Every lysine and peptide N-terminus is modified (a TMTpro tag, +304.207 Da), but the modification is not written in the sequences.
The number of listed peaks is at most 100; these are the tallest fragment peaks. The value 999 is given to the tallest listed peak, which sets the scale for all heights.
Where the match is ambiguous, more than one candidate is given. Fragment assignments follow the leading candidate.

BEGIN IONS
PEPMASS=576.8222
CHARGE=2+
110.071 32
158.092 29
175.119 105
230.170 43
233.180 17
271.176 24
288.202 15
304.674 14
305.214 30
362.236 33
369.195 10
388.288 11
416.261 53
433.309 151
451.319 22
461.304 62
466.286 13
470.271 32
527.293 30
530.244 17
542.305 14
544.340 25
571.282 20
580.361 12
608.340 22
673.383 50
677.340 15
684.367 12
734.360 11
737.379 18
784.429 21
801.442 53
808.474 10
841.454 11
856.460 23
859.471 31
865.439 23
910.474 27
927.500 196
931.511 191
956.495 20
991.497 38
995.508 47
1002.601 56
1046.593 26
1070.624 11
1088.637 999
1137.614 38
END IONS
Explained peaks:
158.09: y1-NH3+
175.12: y1+
271.18: y2-NH3+
288.20: y2+
305.21: tag ion
362.24: b1+
416.26: y3+
433.31: a2+
461.30: b2+
527.29: y4-H2O+
544.34: b3-CH4SO+
608.34: b3+
673.38: b4-CH4SO+
737.38: b4+
801.44: b5-CH4SO+
865.44: b5+
Top hit: GVM[Oxidation]EQLR
How sure: 0.99
Modified residues: oxidation on M3
Error: +0.4 ppm
Matched intensity: 26%
Bonds covered: 6 of 6
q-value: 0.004
Source protein: Xanthine dehydrogenase/oxidase (Xdh, Q00519)
Residues: 331-337
Organism: Mus musculus
Observed mass: 1151.630 Da
Order taken from the database: none

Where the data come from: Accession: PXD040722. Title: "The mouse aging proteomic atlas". The sample originates from Mus musculus. Experimental condition: strain: C57BL/6J; genotype: wild type; mixed in run: ages 6, 15, 24 and 30 months. The enzyme used for digestion was trypsin. Acquisition was done on Orbitrap Fusion Lumos.